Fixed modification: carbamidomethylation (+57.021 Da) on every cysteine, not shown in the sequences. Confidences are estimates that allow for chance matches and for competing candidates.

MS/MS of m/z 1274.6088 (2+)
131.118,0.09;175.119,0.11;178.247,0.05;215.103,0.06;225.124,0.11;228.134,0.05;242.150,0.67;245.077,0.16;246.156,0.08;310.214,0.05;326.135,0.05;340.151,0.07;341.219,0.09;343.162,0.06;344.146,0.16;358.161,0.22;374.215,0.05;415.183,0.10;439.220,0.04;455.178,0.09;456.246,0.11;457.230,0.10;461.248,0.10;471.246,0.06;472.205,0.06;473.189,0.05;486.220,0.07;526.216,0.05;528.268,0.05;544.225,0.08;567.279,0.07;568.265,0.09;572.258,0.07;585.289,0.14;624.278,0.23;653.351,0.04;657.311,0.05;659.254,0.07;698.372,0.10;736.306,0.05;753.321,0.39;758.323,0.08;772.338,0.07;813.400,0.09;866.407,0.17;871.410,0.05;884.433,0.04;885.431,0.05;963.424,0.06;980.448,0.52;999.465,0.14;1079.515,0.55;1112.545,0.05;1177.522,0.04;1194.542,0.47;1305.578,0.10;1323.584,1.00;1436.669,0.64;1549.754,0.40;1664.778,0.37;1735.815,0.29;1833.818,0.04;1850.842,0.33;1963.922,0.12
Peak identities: {"175.12": "y1", "246.16": "y2", "374.22": "y3", "461.25": "y4", "624.28": "y5", "753.32": "y6", "866.41": "y7", "980.45": "y8", "1079.52": "y9", "1194.54": "y10", "1323.58": "y11", "1436.67": "y12", "1549.75": "y13", "1664.78": "y14", "1735.82": "y15", "1850.84": "y16", "1963.92": "y17", "242.15": "b2", "341.22": "b3", "456.25": "b4", "585.29": "b5", "698.37": "b6", "813.40": "b7", "884.43": "b8", "999.47": "b9", "1112.55": "b10", "963.42": "y8-NH3", "1177.52": "y10-NH3", "1305.58": "y11-H2O", "1833.82": "y16-NH3", "225.12": "b2-NH3", "439.22": "b4-NH3", "567.28": "b5-H2O", "568.27": "b5-NH3", "215.10": "int(VD)", "228.13": "int(QV)", "245.08": "int(DE)", "326.14": "int(VDE-H2O)", "340.15": "int(DEL-H2O)", "343.16": "int(QVD)", "344.15": "int(VDE)", "358.16": "int(DEL)", "415.18": "int(LDAD)", "457.23": "int(VDEL)", "471.25": "int(DLIE)", "472.21": "int(QVDE)", "473.19": "int(DELD)"}
Top candidate: LQVDELDADLIEDVNIEM[+31.9898]SQAR (very likely, 90%)
Mods: dioxidation on M18
Theoretical neutral mass: 2547.2010 Da
Precursor mass error: +0.8 ppm
Share of listed intensity explained: 89%
Bonds covered: 20 of 21
Observed mass: 2547.203 Da
Order taken from the database: L1-Q2

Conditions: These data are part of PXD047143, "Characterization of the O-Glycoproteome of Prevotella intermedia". Sample source (organism): Prevotella intermedia ATCC 25611 = DSM 20706. Conditions of this sample: strain: ATCC 25611. Digestion: trypsin. Instrument for these spectra: Orbitrap Fusion Lumos.